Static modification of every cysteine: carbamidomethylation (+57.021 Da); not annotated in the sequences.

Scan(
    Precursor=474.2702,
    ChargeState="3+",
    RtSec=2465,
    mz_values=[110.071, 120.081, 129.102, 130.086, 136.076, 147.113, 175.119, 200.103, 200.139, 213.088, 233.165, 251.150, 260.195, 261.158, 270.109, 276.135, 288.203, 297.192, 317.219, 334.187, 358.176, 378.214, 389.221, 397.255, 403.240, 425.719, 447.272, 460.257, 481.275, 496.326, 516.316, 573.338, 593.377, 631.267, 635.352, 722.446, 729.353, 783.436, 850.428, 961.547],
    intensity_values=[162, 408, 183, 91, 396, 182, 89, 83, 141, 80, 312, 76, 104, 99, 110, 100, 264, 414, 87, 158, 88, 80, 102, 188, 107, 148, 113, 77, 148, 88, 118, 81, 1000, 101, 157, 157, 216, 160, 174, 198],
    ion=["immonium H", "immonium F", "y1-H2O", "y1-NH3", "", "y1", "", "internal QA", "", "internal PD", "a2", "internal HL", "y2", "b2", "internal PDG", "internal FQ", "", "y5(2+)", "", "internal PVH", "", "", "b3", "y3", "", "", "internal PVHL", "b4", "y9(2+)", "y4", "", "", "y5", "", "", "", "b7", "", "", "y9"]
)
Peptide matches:
1) LFQAPDGVPVHLK [very high]
Mods: none
Monoisotopic mass: 1419.7874 Da
Cleavages seen: 9 of 12
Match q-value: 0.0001

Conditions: In terms of species, the sample is from Scophthalmus maximus. Digestion enzyme: trypsin. Peptides were fragmented with HCD and the spectra were recorded on Q Exactive HF.